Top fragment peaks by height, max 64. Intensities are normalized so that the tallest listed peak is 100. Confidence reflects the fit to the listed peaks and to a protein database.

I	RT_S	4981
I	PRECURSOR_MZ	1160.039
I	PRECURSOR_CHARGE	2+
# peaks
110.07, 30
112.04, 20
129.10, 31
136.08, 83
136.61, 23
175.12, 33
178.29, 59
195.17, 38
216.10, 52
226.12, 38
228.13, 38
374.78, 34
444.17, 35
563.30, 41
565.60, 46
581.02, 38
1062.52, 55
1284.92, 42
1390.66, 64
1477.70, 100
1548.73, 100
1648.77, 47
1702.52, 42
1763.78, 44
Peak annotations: y1 (175.12), y5 (563.30), y10 (1062.52), y13 (1390.66), y14 (1477.70), y15 (1548.73), b4 (444.17)
Ranked matches:
1. AENELDVASAQEAGLEESMVAR	0.90
Mods: none
Matched intensity: 38%
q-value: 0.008
Neutral mass: 2318.063 Da
Order not fixed by the main ion series: A1-E4, L5-V7, A10-E12, A13-E17, S18-A21

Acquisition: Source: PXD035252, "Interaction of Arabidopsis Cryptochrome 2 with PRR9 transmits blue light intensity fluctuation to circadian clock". Sample organism: Arabidopsis thaliana. Conditions of this sample: genotype: PRR9:PRR9-GFP transgenic; material: seedlings; treatment: blue light 40 µmol m-2 s-1; time: 5 h blue light from ZT0 (ZT5); medium: MS medium with 3% sucrose; extract: GFP-Trap immunoprecipitation of PRR9-GFP, on-bead trypsin digest. The enzyme used for digestion was trypsin. These are HCD spectra acquired on Orbitrap Fusion Lumos.